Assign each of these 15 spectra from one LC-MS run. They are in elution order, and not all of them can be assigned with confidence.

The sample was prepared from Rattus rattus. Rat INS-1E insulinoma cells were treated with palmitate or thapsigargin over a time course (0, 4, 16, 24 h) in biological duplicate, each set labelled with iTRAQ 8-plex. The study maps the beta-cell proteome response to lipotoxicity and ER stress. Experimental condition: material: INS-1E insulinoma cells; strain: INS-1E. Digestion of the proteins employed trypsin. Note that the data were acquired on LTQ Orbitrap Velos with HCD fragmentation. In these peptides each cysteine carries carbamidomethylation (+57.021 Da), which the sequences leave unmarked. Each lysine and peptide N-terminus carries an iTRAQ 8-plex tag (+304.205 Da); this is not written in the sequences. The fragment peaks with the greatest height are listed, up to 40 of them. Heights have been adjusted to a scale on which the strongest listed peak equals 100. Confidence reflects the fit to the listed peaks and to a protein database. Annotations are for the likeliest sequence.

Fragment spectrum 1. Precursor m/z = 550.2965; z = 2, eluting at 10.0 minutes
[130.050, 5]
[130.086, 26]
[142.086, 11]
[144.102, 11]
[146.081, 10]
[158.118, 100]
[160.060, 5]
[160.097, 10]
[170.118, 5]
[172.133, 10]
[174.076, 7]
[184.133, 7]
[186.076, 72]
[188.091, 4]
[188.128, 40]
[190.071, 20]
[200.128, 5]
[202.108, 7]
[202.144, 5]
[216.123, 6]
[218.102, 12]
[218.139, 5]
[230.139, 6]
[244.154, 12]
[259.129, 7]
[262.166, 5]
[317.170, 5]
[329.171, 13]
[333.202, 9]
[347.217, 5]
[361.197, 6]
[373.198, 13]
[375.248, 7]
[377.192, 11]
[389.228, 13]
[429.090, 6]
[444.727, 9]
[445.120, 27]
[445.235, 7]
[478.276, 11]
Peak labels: no assignments
Peptide call: no reliable match

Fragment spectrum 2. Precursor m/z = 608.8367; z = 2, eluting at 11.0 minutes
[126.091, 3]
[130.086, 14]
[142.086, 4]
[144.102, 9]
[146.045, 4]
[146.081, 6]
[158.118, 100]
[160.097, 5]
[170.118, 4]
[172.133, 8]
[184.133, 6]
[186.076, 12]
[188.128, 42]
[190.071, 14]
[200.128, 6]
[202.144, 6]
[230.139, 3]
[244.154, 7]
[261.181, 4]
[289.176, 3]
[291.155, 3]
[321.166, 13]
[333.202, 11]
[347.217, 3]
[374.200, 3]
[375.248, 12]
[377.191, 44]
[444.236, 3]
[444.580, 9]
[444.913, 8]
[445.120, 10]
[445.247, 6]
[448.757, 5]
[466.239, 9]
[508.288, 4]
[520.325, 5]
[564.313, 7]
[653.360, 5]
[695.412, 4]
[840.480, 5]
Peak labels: no assignments
Peptide call: no peptide assigned

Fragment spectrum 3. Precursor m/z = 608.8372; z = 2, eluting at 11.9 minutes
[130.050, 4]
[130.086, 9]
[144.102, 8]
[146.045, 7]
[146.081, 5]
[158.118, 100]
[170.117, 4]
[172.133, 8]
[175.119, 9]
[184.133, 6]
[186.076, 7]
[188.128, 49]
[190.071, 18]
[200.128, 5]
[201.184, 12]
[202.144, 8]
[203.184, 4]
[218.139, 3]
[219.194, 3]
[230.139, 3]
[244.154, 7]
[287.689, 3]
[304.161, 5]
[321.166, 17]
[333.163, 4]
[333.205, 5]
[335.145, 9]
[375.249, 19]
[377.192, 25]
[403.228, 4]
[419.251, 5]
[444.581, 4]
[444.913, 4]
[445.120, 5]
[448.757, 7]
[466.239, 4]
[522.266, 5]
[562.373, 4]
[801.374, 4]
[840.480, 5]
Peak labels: no assignments
Peptide call: none found

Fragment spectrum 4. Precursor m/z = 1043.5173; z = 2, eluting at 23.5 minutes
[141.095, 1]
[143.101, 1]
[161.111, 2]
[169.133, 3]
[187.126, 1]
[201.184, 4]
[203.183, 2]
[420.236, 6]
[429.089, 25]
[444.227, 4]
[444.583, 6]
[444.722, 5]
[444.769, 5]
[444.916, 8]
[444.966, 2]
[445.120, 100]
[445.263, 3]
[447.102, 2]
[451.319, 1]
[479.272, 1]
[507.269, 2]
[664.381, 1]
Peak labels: no assignments
Peptide call: no reliable match

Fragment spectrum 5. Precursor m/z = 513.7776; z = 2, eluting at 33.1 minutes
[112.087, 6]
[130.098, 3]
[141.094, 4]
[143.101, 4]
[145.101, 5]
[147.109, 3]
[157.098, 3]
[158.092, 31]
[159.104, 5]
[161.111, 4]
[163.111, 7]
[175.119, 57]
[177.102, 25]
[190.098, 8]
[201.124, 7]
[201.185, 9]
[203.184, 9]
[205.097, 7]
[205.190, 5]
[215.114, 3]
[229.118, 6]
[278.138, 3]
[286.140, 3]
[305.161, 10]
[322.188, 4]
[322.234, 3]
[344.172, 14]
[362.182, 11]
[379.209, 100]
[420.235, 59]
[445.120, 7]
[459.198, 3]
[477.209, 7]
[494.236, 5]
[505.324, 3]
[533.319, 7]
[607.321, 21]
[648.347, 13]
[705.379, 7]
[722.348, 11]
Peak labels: no assignments
Peptide call: unidentified

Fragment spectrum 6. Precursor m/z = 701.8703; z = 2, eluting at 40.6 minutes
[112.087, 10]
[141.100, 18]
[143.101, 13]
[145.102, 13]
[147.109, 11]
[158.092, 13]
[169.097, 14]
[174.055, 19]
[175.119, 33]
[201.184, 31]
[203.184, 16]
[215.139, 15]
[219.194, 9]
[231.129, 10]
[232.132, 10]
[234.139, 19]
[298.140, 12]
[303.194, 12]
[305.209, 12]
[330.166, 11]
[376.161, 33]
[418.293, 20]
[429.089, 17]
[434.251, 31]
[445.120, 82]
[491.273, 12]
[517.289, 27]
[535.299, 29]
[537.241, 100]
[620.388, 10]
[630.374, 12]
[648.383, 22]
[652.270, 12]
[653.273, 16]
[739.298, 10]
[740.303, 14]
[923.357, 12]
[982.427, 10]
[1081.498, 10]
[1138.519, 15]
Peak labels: no assignments
Peptide call: not identified

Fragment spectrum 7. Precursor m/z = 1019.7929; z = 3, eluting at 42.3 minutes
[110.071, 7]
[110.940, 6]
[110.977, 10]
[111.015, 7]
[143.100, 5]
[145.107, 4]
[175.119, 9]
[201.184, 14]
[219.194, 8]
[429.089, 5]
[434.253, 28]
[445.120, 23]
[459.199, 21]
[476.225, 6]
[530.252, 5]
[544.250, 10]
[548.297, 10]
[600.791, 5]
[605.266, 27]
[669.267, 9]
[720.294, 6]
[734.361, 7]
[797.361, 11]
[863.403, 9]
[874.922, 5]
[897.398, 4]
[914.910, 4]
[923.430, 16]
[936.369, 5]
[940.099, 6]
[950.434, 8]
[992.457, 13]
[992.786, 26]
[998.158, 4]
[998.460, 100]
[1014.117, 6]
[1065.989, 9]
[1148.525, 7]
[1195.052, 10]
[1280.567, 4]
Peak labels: no assignments
Peptide call: no peptide assigned

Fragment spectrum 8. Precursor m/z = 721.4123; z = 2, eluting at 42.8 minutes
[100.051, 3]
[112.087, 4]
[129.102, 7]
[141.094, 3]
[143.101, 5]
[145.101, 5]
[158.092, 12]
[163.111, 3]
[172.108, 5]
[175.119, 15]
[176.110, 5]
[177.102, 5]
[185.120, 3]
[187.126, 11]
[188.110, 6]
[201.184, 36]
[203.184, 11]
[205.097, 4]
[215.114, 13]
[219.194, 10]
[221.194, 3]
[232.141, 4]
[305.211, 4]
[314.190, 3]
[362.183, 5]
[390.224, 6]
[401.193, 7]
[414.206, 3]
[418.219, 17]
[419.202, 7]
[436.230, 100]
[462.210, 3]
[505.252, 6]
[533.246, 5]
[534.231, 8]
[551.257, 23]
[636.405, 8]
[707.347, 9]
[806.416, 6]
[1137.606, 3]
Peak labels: no assignments
Peptide call: no reliable match

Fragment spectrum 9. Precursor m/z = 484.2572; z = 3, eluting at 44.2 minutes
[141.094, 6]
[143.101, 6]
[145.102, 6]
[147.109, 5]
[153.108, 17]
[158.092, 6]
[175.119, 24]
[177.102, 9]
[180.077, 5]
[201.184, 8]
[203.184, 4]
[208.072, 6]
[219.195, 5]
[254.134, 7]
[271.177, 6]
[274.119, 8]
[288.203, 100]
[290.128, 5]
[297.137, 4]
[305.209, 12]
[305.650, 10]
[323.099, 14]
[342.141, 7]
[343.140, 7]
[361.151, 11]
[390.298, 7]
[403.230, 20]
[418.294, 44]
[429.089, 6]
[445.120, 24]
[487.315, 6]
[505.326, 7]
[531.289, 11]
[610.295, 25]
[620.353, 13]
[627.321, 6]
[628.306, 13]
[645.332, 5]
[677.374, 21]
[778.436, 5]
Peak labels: no assignments
Peptide call: not identified

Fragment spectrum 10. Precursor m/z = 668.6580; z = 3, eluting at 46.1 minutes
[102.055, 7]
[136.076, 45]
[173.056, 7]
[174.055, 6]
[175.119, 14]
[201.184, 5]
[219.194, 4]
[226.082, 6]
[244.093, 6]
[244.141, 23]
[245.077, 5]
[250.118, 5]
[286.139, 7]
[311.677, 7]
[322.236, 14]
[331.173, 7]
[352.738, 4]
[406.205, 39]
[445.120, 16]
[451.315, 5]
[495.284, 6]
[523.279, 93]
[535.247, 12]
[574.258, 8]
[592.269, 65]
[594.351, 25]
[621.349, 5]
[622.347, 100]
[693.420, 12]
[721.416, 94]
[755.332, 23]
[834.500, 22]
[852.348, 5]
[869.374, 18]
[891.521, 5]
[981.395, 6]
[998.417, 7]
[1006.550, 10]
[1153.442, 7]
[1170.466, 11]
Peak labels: no assignments
Peptide call: no peptide assigned

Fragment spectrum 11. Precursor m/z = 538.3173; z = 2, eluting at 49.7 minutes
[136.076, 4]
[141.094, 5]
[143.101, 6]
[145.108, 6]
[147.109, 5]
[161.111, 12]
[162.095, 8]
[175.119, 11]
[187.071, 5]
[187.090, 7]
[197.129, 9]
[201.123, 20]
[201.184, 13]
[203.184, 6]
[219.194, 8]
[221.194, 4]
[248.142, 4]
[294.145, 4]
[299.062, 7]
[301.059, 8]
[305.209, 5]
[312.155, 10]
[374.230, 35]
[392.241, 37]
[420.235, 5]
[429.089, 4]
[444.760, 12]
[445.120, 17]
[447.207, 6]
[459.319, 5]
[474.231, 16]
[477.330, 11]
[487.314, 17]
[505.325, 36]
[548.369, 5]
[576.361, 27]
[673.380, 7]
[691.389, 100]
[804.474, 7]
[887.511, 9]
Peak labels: no assignments
Peptide call: not identified

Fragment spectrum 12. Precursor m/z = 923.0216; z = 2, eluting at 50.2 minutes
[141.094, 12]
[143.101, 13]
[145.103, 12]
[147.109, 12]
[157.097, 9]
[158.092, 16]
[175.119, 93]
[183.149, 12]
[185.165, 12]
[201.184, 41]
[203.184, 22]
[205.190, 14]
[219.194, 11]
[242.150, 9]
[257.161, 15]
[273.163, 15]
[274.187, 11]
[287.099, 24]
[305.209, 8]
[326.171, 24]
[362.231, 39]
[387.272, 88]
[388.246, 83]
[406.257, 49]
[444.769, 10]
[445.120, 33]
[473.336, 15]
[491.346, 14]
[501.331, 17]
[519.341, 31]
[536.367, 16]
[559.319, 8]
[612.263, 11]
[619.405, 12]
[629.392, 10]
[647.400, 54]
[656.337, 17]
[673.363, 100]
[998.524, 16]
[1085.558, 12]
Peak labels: 175.119 (y1+ +R); 274.187 (y2+ +V); 387.272 (y3+ +L); 559.319 (y5+ +GD); 673.363 (y6+ +N); 998.524 (y9+ +PLD); 1085.558 (y10+ +S); 406.257 (b1+ +T); 519.341 (b2+ +L); 647.400 (b3+ +Q); 158.092 (y1-NH3+); 257.161 (y2-NH3+); 656.337 (y6-NH3+); 501.331 (b2-H2O+); 629.392 (b3-H2O+); 491.346 (a2+); 619.405 (a3+); 242.150 (LQ internal); 287.099 (DNG internal); 326.171 (PLD internal); 612.263 (PLDNGD internal); 305.209 (tag ion)
Peptide call: TLQISPLDNGDLVR (confidence 99%)
Calculated monoisotopic mass: 1844.0310 Da
Explained intensity: 63%
Bond coverage: 10 of 13
Order not shown by the fragments: P6-D8, G10-D11

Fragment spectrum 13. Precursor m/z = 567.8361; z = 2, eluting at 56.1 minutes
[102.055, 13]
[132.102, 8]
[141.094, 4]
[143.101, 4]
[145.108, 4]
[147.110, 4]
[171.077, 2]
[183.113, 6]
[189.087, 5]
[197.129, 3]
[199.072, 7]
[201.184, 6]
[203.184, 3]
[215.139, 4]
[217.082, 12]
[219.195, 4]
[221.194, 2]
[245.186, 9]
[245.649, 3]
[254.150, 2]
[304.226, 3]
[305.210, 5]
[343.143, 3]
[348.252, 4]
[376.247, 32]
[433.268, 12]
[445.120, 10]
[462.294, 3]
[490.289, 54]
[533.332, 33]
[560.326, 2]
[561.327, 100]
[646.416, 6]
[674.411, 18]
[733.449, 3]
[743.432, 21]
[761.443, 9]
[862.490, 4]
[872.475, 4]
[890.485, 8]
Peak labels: no assignments
Peptide call: unknown

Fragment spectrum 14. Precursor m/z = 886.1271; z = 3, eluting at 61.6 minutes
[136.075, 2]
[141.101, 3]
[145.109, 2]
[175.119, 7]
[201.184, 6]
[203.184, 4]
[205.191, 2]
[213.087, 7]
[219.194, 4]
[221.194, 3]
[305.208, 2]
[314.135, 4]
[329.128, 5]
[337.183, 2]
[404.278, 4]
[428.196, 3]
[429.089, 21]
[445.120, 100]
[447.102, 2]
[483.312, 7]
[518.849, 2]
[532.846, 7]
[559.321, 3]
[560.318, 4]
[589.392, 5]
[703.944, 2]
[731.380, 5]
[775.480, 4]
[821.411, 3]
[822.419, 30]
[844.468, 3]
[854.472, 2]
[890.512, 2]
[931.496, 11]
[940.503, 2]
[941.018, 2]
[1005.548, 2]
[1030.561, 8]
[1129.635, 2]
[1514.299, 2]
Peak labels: no assignments
Peptide call: unknown

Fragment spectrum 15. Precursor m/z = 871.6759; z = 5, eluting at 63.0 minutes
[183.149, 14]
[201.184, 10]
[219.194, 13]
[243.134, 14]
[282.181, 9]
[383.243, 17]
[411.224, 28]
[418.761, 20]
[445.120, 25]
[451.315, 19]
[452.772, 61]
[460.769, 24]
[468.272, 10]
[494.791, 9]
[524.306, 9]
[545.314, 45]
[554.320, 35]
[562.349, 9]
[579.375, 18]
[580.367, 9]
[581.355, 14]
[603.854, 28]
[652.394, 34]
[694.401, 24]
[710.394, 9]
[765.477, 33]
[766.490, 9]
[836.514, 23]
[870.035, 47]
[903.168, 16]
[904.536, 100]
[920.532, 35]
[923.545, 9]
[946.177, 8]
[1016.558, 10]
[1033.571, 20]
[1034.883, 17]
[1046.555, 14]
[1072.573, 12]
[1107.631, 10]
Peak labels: no assignments
Peptide call: not identified